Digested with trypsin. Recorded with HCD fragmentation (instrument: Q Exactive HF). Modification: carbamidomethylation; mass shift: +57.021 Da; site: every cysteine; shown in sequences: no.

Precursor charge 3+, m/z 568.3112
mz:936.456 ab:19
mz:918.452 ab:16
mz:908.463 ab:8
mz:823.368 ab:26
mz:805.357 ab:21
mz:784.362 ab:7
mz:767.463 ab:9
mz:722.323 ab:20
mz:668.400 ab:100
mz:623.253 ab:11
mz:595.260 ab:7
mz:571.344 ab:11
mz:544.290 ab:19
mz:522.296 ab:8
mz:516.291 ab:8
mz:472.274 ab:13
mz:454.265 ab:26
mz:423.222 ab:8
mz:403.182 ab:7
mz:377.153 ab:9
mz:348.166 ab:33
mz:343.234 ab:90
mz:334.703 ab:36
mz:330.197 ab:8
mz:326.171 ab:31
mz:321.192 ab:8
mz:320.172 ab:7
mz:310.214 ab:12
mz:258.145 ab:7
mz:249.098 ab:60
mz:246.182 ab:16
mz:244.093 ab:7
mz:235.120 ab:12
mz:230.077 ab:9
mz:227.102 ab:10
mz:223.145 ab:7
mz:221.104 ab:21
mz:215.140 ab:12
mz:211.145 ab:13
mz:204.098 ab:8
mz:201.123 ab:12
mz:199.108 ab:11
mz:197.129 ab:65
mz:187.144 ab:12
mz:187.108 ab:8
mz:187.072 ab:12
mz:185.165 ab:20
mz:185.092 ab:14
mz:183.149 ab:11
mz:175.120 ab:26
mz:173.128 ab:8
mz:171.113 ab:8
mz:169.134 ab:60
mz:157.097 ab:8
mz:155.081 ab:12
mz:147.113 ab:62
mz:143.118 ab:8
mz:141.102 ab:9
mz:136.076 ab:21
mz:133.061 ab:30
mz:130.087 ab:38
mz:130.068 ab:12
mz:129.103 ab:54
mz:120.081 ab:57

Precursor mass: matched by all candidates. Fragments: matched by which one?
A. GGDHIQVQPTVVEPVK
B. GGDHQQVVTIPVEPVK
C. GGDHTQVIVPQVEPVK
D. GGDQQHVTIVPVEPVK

Option: D; peptide: GGDQQHVTIVPVEPVK.

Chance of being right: 99%
Assigned peaks: {"129.10": "y1-H2O", "130.09": "y1-NH3", "147.11": "y1", "230.08": "b3", "246.18": "y2", "310.21": "int(IVP)", "326.17": "int(PVE)", "334.70": "y6^2", "343.23": "y3", "403.18": "b8-H2O^2", "423.22": "int(PVEP)", "454.27": "y4-H2O", "472.27": "y4", "522.30": "int(PVEPV)", "571.34": "y5", "595.26": "a6", "623.25": "b6", "668.40": "y6", "722.32": "b7", "767.46": "y7", "805.36": "b8-H2O", "823.37": "b8", "908.46": "a9", "918.45": "b9-H2O", "936.46": "b9"}